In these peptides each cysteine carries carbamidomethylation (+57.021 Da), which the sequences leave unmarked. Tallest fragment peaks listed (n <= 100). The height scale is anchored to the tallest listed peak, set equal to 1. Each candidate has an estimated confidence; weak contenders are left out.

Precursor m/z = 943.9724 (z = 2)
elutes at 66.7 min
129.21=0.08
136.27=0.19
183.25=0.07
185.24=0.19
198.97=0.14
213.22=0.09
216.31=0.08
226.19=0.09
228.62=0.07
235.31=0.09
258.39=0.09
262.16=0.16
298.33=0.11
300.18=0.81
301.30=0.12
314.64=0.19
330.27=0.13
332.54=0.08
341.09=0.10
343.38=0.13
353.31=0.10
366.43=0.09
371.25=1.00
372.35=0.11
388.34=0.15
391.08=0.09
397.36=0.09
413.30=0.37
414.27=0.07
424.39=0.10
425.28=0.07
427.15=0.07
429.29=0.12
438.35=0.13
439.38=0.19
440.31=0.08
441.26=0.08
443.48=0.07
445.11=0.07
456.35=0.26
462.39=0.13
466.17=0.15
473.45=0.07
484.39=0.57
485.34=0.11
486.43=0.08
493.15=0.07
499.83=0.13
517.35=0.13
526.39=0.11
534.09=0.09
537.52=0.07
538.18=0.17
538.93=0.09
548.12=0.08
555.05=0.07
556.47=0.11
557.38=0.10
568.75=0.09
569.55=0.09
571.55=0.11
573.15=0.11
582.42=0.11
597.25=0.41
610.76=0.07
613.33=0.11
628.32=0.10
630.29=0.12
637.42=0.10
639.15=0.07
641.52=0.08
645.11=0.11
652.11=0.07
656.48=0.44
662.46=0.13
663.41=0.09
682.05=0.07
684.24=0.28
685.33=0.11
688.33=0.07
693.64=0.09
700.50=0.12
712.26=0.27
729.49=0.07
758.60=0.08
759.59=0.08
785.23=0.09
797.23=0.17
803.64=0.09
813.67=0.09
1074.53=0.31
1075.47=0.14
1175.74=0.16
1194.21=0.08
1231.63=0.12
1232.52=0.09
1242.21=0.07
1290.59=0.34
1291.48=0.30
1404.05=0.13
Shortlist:
1. ADLALIDTPDAESIAESR (prob. 99%)
Modified residues: none
Elemental formula: C79H131N21O32
Calculated monoisotopic mass: 1885.9269 Da
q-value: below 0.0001
From protein: Multiple PDZ domain protein (Mpdz, Q8VBX6)
Protein's organism: Mus musculus
Neutral mass: 1885.930 Da
Order not shown by the fragments: A1-L3, D7-T8, P9-E12, S13-I14, S17-R18
Ions assigned: 262.16 (y2); 300.18 (b3); 371.25 (b4); 372.35 (b4 iso1); 391.08 (y3); 445.11 (y4-NH3); 456.35 (a5); 462.39 (y4); 484.39 (b5); 485.34 (b5 iso1); 597.25 (b6); 662.46 (y6); 1074.53 (y10); 1075.47 (y10 iso1); 1290.59 (y12); 1291.48 (y12 iso1)

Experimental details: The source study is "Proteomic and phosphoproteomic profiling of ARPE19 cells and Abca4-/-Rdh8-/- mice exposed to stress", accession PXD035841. Species listed for the study: Homo sapiens and Mus musculus. Experimental condition: genotype: Abca4-/-Rdh8-/- double knockout; material: retina. Enzyme: trypsin. The instrument was Orbitrap Fusion Lumos, and the fragmentation method was HCD. The fragment scans are low resolution (about ±0.5 m/z).